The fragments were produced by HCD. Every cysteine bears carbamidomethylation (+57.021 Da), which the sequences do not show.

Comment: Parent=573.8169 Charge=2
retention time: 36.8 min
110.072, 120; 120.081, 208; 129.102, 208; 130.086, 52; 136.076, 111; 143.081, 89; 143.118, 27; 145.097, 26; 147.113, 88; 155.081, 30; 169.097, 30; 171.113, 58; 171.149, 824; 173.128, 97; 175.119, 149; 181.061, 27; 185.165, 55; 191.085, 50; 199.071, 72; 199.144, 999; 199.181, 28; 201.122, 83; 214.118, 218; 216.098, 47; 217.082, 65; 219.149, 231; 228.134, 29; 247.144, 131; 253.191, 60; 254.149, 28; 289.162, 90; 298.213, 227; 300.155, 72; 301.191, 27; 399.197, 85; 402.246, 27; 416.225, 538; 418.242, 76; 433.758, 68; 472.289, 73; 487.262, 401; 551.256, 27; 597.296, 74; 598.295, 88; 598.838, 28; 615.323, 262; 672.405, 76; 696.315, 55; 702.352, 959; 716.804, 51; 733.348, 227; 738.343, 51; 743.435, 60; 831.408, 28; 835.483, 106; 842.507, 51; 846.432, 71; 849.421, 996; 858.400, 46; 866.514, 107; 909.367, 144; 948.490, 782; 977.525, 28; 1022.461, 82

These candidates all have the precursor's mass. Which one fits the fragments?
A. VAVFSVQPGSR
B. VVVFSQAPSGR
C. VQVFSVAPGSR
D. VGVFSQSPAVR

B
A count of matched b and y ions gives 3 for A, 9 for B, 4 for C and 1 for D.

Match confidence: almost certain, 99%
Identified fragments: {"immonium F": 120.081, "int AP": 169.097, "a2": 171.149, "y1": 175.119, "b2": 199.144, "int SQ": 216.098, "int VF-CO": 219.149, "int VF": 247.144, "b3": 298.213, "y4-NH3": 399.197, "y4": 416.225, "y5": 487.262, "y6-NH3": 598.295, "y6": 615.323, "y7": 702.352, "y8-H2O": 831.408, "y8": 849.421, "y9": 948.490}